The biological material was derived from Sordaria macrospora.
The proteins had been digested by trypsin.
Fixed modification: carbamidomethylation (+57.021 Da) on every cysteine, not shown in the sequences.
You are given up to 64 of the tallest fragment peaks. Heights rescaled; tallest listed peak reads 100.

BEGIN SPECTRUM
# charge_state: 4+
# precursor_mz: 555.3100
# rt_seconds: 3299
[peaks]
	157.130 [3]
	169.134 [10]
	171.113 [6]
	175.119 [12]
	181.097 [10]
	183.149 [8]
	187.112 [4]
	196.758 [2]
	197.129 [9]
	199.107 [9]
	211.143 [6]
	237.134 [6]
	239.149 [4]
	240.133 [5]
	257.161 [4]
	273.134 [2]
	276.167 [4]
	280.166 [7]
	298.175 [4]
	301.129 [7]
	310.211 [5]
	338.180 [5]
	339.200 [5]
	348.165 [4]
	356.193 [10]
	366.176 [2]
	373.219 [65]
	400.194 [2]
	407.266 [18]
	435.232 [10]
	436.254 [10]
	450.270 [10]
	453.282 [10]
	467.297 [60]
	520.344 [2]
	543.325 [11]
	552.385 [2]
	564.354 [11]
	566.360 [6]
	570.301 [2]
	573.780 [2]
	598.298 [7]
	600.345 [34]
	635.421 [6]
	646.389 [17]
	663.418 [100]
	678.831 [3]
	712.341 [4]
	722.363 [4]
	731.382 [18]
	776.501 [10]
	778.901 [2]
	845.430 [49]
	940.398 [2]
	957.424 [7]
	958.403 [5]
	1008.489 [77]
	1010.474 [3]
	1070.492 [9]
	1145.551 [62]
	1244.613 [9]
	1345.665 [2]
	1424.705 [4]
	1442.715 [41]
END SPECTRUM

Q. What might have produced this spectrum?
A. KQPIPVLPTVHYNMGGIPTR, almost certain

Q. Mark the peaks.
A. y_1 +R 175.12, y_2 +T 276.17, y_3 +P 373.22, y_3^2 187.11, y_5 +GI 543.33, y_6 +G 600.35, y_7 +M 731.38, y_8 +N 845.43, y_9 +Y 1008.49, y_10 +H 1145.55, y_11 +V 1244.61, y_12 +T 1345.67, y_13 +P 1442.72, b_2 +KQ 257.16, b_4 +PI 467.30, b_5 +P 564.35, b_6 +V 663.42, b_7 +L 776.50, y_3-17 356.19, y_13-18 1424.71, b_2-18 239.15, b_2-17 240.13, b_4-17 450.27, b_6-17 646.39, a_6 635.42, internal PV-28 169.13, internal GI 171.11, internal PT-18 181.10, internal PI-28 183.15, internal PV 197.13, internal PT 199.11, internal PI 211.14, internal VH 237.13, internal HY-28 273.13, internal PTV-18 280.17, internal PTV 298.18, internal HY 301.13, internal IPV 310.21, internal TVH 338.18, internal QPI 339.20, internal VHY 400.19, internal PIPV 407.27, internal PTVH 435.23, internal QPIP 436.25, internal PTVHY 598.30, internal PTVHYN 712.34

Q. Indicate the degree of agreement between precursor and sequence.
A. Error +0.7 ppm vs. calculated m/z 555.3096.

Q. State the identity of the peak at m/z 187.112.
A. mz=187.112; ion=y_3^2; description=the last 3 residues (PTR), charge 2+